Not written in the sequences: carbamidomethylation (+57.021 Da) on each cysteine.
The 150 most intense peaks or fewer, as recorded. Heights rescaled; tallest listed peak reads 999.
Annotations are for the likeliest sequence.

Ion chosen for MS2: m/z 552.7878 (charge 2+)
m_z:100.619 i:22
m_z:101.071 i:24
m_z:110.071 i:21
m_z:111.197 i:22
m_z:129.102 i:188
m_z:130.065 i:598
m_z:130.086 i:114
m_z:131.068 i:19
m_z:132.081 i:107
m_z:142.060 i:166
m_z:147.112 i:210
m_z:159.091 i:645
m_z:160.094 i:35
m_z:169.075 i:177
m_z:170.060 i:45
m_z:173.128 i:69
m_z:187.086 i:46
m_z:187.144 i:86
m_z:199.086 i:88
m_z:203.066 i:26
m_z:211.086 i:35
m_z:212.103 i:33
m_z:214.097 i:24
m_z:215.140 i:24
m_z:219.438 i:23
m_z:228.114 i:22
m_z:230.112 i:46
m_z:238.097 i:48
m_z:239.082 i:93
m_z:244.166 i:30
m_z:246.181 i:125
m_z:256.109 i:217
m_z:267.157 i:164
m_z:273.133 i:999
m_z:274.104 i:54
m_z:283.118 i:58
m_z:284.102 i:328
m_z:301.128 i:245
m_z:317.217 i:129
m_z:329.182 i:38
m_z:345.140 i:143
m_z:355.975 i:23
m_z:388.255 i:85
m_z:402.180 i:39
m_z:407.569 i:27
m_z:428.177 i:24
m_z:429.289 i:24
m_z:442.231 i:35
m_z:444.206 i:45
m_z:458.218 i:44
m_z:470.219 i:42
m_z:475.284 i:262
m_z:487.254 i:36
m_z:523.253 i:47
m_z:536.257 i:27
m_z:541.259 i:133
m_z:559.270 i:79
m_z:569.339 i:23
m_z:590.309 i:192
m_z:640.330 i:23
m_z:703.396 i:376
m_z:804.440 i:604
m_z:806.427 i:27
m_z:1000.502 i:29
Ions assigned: y(1) at 147.112; y(2) at 246.181; y(3) at 317.217; y(4) at 388.255; y(5) at 475.284; y(6) at 590.309; y(7) at 703.396; y(8) at 804.440; b(2) at 301.128; b(3) at 402.180; y(1)-H2O at 129.102; y(1)-NH3 at 130.086; y(9)-NH3++ at 487.254; b(2)-H2O at 283.118; b(2)-NH3 at 284.102; a(2) at 273.133; internal TL-CO at 187.144; internal DS at 203.066; internal SAA-H2O at 212.103; internal TL at 215.140; internal SAA at 230.112; internal DSA at 274.104; internal SAAV at 329.182; internal DSAA at 345.140; imm. W at 159.091; imm. W isotope at 160.094
Assignment: NWTLDSAAVK [very strong]
PTMs: none; Chemical formula: C49H77N13O16; Mass error: -0.1 ppm; Explained intensity: 65%; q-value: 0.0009; Protein match: Lipid-binding protein (DASC09_013650, A0AAV5QI27); Protein positions: 260-269; Precursor neutral mass: 1103.561 Da

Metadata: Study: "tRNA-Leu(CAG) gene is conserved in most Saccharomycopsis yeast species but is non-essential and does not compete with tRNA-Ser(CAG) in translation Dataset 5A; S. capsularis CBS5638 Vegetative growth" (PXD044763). Sampled organism(s): Saccharomycopsis capsularis. Conditions of this sample: strain: CBS5638; material: cells; time: 3 days (vegetative growth); medium: YPD agar. Cleavage enzyme: trypsin. The instrument used was Q Exactive. Fragment m/z values are singly charged equivalents where a charge could be assigned, and as recorded otherwise.